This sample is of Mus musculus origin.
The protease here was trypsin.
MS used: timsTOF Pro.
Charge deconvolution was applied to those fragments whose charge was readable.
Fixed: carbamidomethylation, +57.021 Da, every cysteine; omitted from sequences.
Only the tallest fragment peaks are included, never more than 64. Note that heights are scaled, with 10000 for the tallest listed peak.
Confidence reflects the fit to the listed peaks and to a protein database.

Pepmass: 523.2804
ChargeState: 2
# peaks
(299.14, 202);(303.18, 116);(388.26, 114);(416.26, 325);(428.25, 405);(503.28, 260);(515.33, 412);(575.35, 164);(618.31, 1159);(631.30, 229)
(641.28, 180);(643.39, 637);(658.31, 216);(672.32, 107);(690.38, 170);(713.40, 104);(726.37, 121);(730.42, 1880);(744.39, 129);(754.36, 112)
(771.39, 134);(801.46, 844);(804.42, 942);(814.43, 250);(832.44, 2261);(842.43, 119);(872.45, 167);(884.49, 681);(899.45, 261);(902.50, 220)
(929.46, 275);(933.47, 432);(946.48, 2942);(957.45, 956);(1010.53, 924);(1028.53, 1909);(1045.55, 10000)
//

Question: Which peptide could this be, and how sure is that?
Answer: VNK(hib)DDIQK
Assignment confidence: fairly confident, 90%

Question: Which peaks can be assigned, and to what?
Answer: 388.26 is y3, 428.25 is b3, 503.28 is y4, 618.31 is y5, 641.28 is b5-NH3, 658.31 is b5, 754.36 is b6-NH3, 771.39 is b6, 814.43 is y6-H2O, 832.44 is y6, 899.45 is b7, 929.46 is y7-NH3, 946.48 is y7, 1045.55 is precursor

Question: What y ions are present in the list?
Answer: y3, y4, y5, y6 and y7.

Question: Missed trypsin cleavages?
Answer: Missed cleavages: none.